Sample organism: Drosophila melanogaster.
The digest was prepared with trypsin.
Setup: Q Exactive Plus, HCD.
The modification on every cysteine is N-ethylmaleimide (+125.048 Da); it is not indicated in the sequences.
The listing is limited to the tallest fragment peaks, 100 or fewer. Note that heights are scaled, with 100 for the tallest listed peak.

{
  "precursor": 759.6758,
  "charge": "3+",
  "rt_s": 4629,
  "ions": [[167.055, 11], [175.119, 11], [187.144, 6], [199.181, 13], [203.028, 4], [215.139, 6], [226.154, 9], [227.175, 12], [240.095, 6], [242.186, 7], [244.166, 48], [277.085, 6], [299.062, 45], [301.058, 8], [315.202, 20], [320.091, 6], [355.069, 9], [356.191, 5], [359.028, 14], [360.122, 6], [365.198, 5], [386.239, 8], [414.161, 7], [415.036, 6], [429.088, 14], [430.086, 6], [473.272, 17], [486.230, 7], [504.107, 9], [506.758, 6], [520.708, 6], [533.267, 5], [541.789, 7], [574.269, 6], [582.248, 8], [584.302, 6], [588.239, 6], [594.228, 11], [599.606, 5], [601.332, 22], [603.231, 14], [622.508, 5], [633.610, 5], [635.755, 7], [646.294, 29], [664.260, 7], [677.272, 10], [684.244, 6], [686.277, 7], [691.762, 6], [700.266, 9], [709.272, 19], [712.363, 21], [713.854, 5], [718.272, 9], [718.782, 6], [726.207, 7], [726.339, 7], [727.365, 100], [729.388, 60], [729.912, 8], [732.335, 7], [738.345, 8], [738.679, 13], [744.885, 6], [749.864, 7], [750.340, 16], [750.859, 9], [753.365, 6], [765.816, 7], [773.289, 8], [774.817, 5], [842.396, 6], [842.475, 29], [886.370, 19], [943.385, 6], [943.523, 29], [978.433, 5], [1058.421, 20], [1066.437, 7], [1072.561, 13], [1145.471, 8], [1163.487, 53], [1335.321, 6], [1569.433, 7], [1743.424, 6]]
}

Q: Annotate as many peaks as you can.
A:
ion	m/z
y2 +PK	244.166
y3 +A	315.202
y4 +A	386.239
y5 +S	473.272
y6 +Q	601.332
y7 +Q	729.388
y7++	365.198
y8 +I	842.475
y9 +T	943.523
y10 +E	1072.561
b8	773.289
b9 +L	886.370
b10 +G	943.385
b11 +D	1058.421
b12++ +M(ox)	603.231
b14++ +ET	718.272
b15++ +I	774.817
y2-H2O	226.154
y6-NH3	584.302
y7-NH3	712.363
y7-H2O++	356.191
b5-CH4SO	414.161
b7-H2O	684.244
b11-H2O++	520.708
b12-H2O++	594.228
b14-H2O++	709.272
b15-H2O++	765.816
precursor-CH4SO+++	738.345
int(GDM(ox))	320.091
precursor-CH4SO+++ isotope	738.679

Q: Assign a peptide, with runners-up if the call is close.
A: GSDM(ox)AHSALGDM(ox)ETIQQSAAPK, probability 0.99

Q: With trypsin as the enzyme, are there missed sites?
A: There are none.